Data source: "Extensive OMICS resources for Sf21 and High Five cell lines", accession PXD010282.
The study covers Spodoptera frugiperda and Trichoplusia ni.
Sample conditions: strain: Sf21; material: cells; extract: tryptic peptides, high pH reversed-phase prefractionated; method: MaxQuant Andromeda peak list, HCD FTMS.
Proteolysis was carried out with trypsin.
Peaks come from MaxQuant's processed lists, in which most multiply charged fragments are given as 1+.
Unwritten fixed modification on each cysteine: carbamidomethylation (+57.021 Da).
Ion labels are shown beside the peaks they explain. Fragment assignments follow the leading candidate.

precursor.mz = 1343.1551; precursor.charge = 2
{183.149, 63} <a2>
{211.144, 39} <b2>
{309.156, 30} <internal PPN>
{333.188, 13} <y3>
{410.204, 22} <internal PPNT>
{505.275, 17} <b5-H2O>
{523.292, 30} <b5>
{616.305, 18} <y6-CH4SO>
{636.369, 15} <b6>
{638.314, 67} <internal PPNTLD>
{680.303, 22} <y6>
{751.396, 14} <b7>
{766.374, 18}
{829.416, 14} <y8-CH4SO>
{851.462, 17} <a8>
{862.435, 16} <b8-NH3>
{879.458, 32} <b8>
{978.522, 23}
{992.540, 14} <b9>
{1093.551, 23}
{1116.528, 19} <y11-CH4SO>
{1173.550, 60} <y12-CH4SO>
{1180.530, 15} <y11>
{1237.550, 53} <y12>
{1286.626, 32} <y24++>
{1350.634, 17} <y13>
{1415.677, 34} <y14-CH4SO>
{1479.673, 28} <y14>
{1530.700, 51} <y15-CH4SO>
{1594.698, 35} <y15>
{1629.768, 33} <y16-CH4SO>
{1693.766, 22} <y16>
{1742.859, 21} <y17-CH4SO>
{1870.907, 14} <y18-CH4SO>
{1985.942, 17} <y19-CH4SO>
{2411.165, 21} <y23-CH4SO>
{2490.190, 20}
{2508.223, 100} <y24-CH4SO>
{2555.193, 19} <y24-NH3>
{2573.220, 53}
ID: LPPNTLDQLVDELGGTENVAEM(ox)TGR (near certain, 99%)
Theoretical neutral mass: 2684.2963 Da; Matched intensity: 88%; Cleavages seen: 14 of 24; Precursor neutral mass: 2684.296 Da